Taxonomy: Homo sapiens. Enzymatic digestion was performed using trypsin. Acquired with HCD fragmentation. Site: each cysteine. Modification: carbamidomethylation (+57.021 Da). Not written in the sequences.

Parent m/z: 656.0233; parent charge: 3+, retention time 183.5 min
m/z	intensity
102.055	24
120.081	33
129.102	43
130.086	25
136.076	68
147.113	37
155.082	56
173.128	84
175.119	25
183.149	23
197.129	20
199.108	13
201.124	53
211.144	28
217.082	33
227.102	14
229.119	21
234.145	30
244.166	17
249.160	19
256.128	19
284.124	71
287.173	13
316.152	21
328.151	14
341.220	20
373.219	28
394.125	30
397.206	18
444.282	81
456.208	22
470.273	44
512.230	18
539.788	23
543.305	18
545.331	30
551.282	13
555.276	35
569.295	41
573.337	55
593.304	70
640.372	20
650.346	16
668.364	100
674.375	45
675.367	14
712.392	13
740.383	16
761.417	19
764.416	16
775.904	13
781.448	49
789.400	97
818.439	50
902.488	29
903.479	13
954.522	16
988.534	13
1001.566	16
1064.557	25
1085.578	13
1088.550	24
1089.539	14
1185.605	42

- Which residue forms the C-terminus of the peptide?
  It is lysine (K).

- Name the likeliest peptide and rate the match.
  LPETQVLPGEIDETPLSK
ID confidence: high, 90%

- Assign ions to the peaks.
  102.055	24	E immonium
120.081	33	unknown
129.102	43	y1-H2O
130.086	25	y1-NH3
136.076	68	unknown
147.113	37	y1
155.082	56	internal-PG
173.128	84	internal-LS-CO
175.119	25	unknown
183.149	23	a2
197.129	20	unknown
199.108	13	internal-TP
201.124	53	internal-LS
211.144	28	b2
217.082	33	unknown
227.102	14	internal-PE
229.119	21	internal-ID
234.145	30	y2
244.166	17	unknown
249.160	19	unknown
256.128	19	unknown
284.124	71	internal-PGE
287.173	13	unknown
316.152	21	unknown
328.151	14	internal-PET
341.220	20	internal-QVL
373.219	28	unknown
394.125	30	unknown
397.206	18	internal-LPGE
444.282	81	y4
456.208	22	internal-PETQ
470.273	44	unknown
512.230	18	unknown
539.788	23	unknown
543.305	18	unknown
545.331	30	y5
551.282	13	b5-H2O
555.276	35	internal-PETQV
569.295	41	b5
573.337	55	unknown
593.304	70	y11++
640.372	20	a6
650.346	16	p-NH3+++
668.364	100	b6
674.375	45	y6
675.367	14	unknown
712.392	13	unknown
740.383	16	unknown
761.417	19	unknown
764.416	16	b7-NH3
775.904	13	unknown
781.448	49	b7
789.400	97	y7
818.439	50	unknown
902.488	29	y8
903.479	13	unknown
954.522	16	unknown
988.534	13	unknown
1001.566	16	unknown
1064.557	25	b10
1085.578	13	unknown
1088.550	24	y10
1089.539	14	unknown
1185.605	42	y11

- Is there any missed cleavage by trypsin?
  Zero.